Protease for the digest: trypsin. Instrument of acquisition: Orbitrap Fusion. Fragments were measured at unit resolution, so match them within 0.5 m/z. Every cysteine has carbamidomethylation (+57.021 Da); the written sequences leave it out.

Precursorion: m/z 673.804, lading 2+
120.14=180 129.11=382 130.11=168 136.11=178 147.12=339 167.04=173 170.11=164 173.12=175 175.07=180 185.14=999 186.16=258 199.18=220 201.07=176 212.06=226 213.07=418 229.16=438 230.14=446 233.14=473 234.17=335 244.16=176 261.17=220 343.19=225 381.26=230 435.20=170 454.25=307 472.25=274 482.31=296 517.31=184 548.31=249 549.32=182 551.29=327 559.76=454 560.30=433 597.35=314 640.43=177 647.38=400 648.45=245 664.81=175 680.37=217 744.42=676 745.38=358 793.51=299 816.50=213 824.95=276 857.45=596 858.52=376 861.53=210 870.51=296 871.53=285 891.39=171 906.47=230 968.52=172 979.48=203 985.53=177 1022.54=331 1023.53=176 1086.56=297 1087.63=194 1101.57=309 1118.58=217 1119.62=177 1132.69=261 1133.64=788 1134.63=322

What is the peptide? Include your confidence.
EMTQIM(+15.99)DTFSK (99%)

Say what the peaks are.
{"y1": 147.12, "y3": 381.26, "y4": 482.31, "y5": 597.35, "y6": 744.42, "y7": 857.45, "y8": 985.53, "y9": 1086.56, "b2": 261.17, "y1-H2O": 129.11, "y8-NH3": 968.52, "b4-H2O": 472.25, "a2": 233.14, "precursor-H2O^2": 664.81, "immonium F": 120.14, "y6 M+1": 745.38, "y7 M+1": 858.52, "y9 M+1": 1087.63}

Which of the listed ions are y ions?
y1, y3, y4, y5, y6, y7, y8 and y9.

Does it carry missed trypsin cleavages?
Count: 0.